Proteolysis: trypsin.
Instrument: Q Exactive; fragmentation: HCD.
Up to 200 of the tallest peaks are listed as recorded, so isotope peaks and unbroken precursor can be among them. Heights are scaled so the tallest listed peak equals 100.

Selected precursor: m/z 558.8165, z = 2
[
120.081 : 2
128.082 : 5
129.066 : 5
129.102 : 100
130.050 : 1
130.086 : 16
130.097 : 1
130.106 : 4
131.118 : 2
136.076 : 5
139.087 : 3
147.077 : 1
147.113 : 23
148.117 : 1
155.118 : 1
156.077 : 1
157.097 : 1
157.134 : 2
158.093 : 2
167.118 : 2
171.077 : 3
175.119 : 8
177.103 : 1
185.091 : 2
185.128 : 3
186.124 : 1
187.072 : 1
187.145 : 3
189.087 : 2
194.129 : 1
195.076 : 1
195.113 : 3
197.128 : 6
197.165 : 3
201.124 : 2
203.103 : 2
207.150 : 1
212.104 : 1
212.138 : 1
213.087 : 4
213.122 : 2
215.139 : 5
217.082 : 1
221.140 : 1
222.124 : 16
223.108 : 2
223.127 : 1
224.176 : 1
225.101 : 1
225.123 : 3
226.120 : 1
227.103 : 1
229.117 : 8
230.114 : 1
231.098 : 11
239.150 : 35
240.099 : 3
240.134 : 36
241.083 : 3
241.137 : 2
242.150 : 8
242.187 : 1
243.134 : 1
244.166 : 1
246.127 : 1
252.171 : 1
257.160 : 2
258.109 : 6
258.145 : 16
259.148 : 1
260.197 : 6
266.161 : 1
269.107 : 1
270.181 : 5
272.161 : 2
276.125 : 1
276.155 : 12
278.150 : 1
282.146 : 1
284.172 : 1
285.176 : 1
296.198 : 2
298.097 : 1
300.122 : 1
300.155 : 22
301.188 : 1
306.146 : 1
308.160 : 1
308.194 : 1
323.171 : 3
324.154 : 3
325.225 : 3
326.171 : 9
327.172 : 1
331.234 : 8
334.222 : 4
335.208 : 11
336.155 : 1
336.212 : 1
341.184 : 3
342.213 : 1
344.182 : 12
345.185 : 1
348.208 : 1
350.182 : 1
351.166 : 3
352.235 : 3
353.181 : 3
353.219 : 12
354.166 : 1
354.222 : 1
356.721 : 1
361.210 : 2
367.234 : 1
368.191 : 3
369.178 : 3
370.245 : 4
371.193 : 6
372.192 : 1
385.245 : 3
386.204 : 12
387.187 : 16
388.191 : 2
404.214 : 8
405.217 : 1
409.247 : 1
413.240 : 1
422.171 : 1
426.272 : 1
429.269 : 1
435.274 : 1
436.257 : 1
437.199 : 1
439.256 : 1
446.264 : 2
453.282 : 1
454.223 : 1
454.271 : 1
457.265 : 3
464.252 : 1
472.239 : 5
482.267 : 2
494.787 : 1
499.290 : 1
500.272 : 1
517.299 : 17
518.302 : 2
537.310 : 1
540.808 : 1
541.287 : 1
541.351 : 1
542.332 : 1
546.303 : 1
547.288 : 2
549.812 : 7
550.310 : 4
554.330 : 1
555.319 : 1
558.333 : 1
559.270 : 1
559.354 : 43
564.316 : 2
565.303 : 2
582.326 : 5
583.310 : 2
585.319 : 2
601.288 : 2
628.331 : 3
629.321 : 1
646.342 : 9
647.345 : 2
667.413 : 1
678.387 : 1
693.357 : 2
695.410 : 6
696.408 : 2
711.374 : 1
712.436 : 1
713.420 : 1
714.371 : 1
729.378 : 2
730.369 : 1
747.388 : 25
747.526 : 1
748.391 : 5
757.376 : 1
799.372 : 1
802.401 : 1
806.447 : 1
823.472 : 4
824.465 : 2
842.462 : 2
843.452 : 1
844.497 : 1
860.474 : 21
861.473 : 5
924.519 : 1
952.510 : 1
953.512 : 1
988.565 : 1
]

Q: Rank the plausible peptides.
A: QKLTELQEK (confident)

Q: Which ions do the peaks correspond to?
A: 147.113 y1, 276.155 y2, 404.214 y3, 517.299 y4, 646.342 y5, 747.388 y6, 860.474 y7, 988.565 y8, 494.787 y8 2+, 257.160 b2, 370.245 b3, 713.420 b6, 129.102 y1-H2O, 130.086 y1-NH3, 258.145 y2-H2O, 386.204 y3-H2O, 387.187 y3-NH3, 499.290 y4-H2O, 500.272 y4-NH3, 628.331 y5-H2O, 629.321 y5-NH3, 729.378 y6-H2O, 730.369 y6-NH3, 842.462 y7-H2O, 843.452 y7-NH3, 239.150 b2-H2O, 240.134 b2-NH3, 352.235 b3-H2O, 353.219 b3-NH3, 453.282 b4-H2O, 454.271 b4-NH3, 582.326 b5-H2O, 583.310 b5-NH3, 695.410 b6-H2O, 348.208 b6-H2O 2+, 823.472 b7-H2O, 952.510 b8-H2O, 549.812 prec-H2O 2+, 187.145 int. LT-CO, 197.128 int. LT-H2O, 203.103 int. TE-CO, 213.087 int. TE-H2O, 215.139 int. LT, 225.123 int. EL-H2O, 230.114 int. QE-CO, 231.098 int. TE, 240.099 int. QE-H2O, 242.150 int. LQ, 242.187 int. KL, 243.134 int. EL, 258.109 int. QE, 326.171 int. LTE-H2O, 344.182 int. LTE, 353.181 int. ELQ-H2O, 371.193 int. ELQ, 457.265 int. LTEL, 472.239 int. TELQ, 148.117 y1 isotope, 241.137 b2-NH3 isotope, 259.148 y2-H2O isotope, 327.172 int. LTE-H2O isotope, 345.185 int. LTE isotope, 354.222 b3-NH3 isotope, 372.192 int. ELQ isotope, 388.191 y3-NH3 isotope, 405.217 y3 isotope, 518.302 y4 isotope, 550.310 prec-H2O 2+ isotope, 647.345 y5 isotope, 696.408 b6-H2O isotope, 748.391 y6 isotope, 861.473 y7 isotope, 953.512 b8-H2O isotope

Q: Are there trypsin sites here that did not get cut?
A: 1, located after K2.

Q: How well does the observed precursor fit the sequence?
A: The calculated value is m/z 558.8166, and the resulting error is -0.2 ppm.

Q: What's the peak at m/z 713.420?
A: For m/z 713.420, the assignment is b6: the first 6 residues (QKLTEL), charge 1+.